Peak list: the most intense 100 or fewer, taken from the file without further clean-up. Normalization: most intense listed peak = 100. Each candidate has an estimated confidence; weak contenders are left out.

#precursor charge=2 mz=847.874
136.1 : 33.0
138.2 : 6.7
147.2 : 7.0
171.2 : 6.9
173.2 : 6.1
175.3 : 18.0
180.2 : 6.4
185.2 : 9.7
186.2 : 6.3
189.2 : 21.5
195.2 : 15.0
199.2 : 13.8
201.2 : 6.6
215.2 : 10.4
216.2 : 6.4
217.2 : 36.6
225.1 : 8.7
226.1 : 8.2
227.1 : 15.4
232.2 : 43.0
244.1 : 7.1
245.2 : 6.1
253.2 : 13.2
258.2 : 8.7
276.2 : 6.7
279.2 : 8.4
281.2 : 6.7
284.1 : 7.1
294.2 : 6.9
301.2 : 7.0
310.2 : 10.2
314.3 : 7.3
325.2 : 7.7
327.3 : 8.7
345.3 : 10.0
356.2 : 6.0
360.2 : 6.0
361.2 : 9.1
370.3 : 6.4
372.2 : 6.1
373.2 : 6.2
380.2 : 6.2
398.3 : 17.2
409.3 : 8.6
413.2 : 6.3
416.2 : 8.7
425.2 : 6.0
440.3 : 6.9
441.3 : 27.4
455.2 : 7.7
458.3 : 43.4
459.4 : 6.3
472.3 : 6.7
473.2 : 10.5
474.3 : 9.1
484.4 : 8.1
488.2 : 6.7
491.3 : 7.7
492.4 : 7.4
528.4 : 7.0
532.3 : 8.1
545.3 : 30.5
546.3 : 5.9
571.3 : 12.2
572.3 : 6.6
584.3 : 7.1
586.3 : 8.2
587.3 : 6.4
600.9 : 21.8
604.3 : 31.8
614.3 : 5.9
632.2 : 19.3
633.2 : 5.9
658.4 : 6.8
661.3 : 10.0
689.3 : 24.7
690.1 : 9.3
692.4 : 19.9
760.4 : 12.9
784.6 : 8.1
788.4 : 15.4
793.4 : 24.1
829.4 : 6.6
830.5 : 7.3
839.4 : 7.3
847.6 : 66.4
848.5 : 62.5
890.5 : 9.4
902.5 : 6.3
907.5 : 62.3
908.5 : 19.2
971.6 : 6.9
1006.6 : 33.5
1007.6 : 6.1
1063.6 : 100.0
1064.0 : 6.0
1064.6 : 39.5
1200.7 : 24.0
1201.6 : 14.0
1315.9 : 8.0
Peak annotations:
136.1  immonium Y
175.3  y1
189.2  a2
199.2  b2-H2O
215.2  y2-NH3
217.2  b2
232.2  y2
361.2  y3
380.2  b3
440.3  y4-H2O
441.3  y4-NH3
458.3  y4
459.4  y4 iso1
528.4  y5-NH3
532.3  y10^2+
545.3  y5
546.3  y5 iso1
600.9  y11^2+
604.3  a5
614.3  b5-H2O
632.2  b5
633.2  b5 iso1
658.4  y12^2+
661.3  a6
689.3  b6
690.1  b6 iso1
692.4  y6
760.4  a7
788.4  b7
793.4  y7
890.5  y8-NH3
902.5  b8
907.5  y8
908.5  y8 iso1
1006.6  y9
1007.6  y9 iso1
1063.6  y10
1200.7  y11
1201.6  y11 iso1
Best match: SEYDHGVNTFSPEGR [0.99]
Mods: none | Matched intensity: 56% | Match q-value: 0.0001 | Measured neutral mass: 1693.733 Da | Order taken from the database: S1-E2

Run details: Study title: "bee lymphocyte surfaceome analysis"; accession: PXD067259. The material is from Apis mellifera. Recorded for this sample: material: hemocytes; extract: cell-surface tryptic shaving peptides. The proteins underwent trypsin digestion. How were the spectra acquired? On Orbitrap Exploris 240, using HCD. Fragment tolerance: 0.5 m/z.